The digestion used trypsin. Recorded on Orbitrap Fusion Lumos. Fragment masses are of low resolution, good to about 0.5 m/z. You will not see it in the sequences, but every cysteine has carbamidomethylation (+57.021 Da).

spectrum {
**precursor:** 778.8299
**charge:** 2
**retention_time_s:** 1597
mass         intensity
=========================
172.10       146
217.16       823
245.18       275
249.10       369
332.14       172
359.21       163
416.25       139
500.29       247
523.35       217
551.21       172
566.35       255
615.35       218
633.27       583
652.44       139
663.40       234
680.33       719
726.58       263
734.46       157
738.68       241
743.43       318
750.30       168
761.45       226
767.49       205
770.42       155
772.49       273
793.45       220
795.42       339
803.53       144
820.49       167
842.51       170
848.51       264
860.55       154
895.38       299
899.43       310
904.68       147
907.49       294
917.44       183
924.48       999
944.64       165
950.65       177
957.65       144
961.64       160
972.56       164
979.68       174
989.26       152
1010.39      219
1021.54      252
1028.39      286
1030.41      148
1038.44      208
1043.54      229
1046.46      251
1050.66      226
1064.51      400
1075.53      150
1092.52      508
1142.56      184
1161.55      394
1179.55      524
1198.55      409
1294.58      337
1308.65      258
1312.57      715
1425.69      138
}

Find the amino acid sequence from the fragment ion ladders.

With m/z 778.8299 and charge 2+, the precursor has a neutral mass of 1555.645 Da.

Reading the y ions from the C-terminus, with water plus a proton (19.018) as the start:
y2 249.10: +230.08 = a gap that fits D + D, or E + T, or M + V (order open)
y ion 633.27: +384.17 = residues left unassigned
y ion 899.43: +266.16 = a gap that fits E + H (order open)
y ion 1028.39: +128.96 = E
y ion 1198.55: +170.16 = a gap that fits A + V, or G + L/I (order open)
y ion 1312.57: +114.02 = N
y ion 1425.69: +113.12 = L/I
MH+ minus the last y ion: 130.96 = M

b-ion ladder, read starting at the N-terminus, from a single proton (1.007):
b2 245.18: +244.17 = a gap that fits D + E, or F + P, or L/I + M, or M(+15.99) + P (order open)
b3 359.21: +114.03 = N
b4 416.25: +57.04 = G
b ion 795.42: +379.17 = residues left unassigned
b ion 924.48: +129.06 = E
b ion 1021.54: +97.06 = P
b ion 1092.52: +70.98 = A
b ion 1179.55: +87.03 = S
b ion 1308.65: +129.10 = E
Step from the last b ion to MH+ less water: 229.99 = a gap that fits D + D, or E + T, or M + V (order open)

Across the two ladders, b 416.25 to the complement of y 1028.39: 113.02 = L/I
Across the two ladders, b 795.42 to the complement of y 899.43: 137.19 = H

What the steps support is MLNGLEHEPASE<gap 230.08>; they leave the rest open. L is written for L/I.

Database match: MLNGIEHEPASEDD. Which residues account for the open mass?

Gap 230.08 -> DD (230.054)
Whole peptide: calculated 1555.646 Da, measured 1555.645.

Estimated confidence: very strong
Annotation:
mz,ion
217.16,a2
245.18,b2
249.10,y2
359.21,b3
416.25,b4
615.35,y6-H2O
633.27,y6
795.42,b7
899.43,y8
907.49,b8-NH3
924.48,b8
1010.39,y9-H2O
1021.54,b9
1028.39,y9
1075.53,b10-NH3
1092.52,b10
1161.55,b11-H2O
1179.55,b11
1198.55,y11
1308.65,b12
1312.57,y12
1425.69,y13